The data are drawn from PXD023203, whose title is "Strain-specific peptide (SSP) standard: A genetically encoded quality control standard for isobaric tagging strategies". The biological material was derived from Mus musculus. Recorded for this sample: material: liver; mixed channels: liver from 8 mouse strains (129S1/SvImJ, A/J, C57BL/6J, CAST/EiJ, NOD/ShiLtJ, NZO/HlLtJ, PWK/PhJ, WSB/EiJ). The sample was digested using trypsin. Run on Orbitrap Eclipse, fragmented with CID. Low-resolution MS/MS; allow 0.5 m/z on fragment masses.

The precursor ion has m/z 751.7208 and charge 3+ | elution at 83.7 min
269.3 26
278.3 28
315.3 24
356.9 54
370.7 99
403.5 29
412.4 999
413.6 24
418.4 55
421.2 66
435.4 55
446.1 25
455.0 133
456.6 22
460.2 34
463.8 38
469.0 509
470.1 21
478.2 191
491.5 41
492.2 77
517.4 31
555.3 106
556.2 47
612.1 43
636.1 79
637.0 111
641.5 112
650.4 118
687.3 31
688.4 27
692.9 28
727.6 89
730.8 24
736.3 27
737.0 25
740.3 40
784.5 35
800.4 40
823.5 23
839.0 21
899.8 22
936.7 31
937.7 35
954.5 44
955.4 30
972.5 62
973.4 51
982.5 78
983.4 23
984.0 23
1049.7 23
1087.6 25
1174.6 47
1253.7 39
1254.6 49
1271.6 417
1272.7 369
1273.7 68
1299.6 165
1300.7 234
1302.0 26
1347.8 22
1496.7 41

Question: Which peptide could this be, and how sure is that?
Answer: {"[TMTpro]-IHGQT[Formyl]IPSDGDIFTYTR": "85%"}

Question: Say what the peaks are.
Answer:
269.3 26 ?
278.3 28 b2^2
315.3 24 ?
356.9 54 ?
370.7 99 b4^2
403.5 29 ?
412.4 999 ?
413.6 24 ?
418.4 55 b1
421.2 66 y3-18
435.4 55 b5^2
446.1 25 ?
455.0 133 ?
456.6 22 ?
460.2 34 ?
463.8 38 ?
469.0 509 ?
470.1 21 ?
478.2 191 y8-17^2 or y8-18^2
491.5 41 ?
492.2 77 ?
517.4 31 ?
555.3 106 b2
556.2 47 b2 13C
612.1 43 ?
636.1 79 ?
637.0 111 ?
641.5 112 b9^2
650.4 118 ?
687.3 31 y5
688.4 27 ?
692.9 28 y12^2
727.6 89 b11^2
730.8 24 ?
736.3 27 ?
737.0 25 ?
740.3 40 b4
784.5 35 ?
800.4 40 y6
823.5 23 ?
839.0 21 ?
899.8 22 ?
936.7 31 ?
937.7 35 ?
954.5 44 ?
955.4 30 ?
972.5 62 y8
973.4 51 ?
982.5 78 b6
983.4 23 b6 13C
984.0 23 ?
1049.7 23 ?
1087.6 25 y9
1174.6 47 y10
1253.7 39 ?
1254.6 49 ?
1271.6 417 y11
1272.7 369 y11 13C
1273.7 68 ?
1299.6 165 ?
1300.7 234 ?
1302.0 26 ?
1347.8 22 ?
1496.7 41 y13-17

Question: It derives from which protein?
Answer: Aldehyde dehydrogenase 1A1 (Aldh1a1, P24549), residues 140 to 156.

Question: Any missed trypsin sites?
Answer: No, none.